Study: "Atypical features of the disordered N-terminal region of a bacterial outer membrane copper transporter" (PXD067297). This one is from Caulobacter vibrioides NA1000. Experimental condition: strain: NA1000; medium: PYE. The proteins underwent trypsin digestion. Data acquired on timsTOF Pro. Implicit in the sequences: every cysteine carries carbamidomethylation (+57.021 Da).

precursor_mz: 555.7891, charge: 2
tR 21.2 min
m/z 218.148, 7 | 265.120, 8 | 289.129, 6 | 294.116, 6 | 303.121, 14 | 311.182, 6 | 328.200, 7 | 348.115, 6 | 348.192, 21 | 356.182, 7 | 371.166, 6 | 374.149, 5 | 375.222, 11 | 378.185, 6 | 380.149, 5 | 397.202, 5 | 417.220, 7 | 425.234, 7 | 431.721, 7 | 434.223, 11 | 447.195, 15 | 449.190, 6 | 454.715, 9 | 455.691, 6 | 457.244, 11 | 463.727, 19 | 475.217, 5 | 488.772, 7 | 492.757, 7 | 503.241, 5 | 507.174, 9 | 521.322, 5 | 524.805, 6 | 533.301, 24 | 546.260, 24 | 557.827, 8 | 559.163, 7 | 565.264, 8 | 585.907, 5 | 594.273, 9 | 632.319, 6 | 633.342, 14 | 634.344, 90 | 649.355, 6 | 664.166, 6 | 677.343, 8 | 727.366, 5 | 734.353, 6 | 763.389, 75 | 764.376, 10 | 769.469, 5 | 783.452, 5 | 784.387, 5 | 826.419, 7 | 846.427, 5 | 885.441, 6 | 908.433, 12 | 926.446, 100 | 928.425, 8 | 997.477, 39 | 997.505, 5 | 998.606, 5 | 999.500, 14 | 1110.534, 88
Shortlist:
1) IAYETVTDAK, 0.99
Theoretical neutral mass: 1109.5605 Da | Share of listed intensity explained: 47% | Backbone bonds with an ion: 7 of 9 | Taxon: Caulobacter vibrioides | Precursor neutral mass: 1109.564 Da | Specificity: one end was not made by the enzyme | Order not fixed by the main ion series: T7-D8, A9-K10
Fragment annotation: 218.148 y2, 348.192 b3, 434.223 y4, 454.715 y8-18^2, 463.727 y8^2, 533.301 y5, 634.344 y6, 649.355 a6, 677.343 b6, 763.389 y7, 908.433 y8-18, 926.446 y8, 997.477 y9